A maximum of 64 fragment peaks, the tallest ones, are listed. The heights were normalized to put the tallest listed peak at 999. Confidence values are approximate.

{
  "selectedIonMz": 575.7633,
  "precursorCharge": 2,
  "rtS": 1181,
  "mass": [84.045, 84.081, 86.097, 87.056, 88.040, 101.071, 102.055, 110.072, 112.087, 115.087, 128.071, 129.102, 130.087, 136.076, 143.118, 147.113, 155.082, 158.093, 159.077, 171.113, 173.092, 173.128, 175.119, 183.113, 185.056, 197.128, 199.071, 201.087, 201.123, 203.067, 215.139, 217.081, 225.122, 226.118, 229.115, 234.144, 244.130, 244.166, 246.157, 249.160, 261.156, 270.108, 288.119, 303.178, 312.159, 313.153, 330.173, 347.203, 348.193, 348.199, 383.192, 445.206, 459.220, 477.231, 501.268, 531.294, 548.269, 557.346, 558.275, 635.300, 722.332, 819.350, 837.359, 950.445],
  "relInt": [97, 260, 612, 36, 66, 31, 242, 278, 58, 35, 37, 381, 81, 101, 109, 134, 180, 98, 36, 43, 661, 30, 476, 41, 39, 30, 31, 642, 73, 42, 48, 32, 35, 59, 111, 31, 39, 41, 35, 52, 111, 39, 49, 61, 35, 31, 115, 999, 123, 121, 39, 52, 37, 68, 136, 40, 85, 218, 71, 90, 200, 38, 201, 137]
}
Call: AELDSSAESNK, 99%
Formula: C45H75N13O22
Monoisotopic mass: 1149.5150 Da
Intensity explained: 50%
Bond coverage: 8 of 10
Residues the ladder does not order: A1-E2, E8-S9
Interpreted peaks:
m/z 84.05: E-H2O immonium
m/z 84.08: K-NH3 immonium
m/z 86.10: L/I immonium
m/z 87.06: N immonium
m/z 88.04: D immonium
m/z 102.06: E immonium
m/z 129.10: y1-H2O
m/z 130.09: y1-NH3
m/z 147.11: y1
m/z 173.09: a2
m/z 201.09: b2
m/z 244.13: y2-NH3
m/z 261.16: y2
m/z 270.11: int(SAE-H2O)
m/z 288.12: int(SAE)
m/z 459.22: y4-H2O
m/z 477.23: y4
m/z 548.27: y5
m/z 635.30: y6
m/z 722.33: y7
m/z 819.35: y8-H2O
m/z 837.36: y8
m/z 950.45: y9

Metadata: The sample originates from Saccharomyces cerevisiae. Recorded for this sample: material: purified Dot1p protein (gel band). Protein cleavage by trypsin. MS used: Q Exactive HF.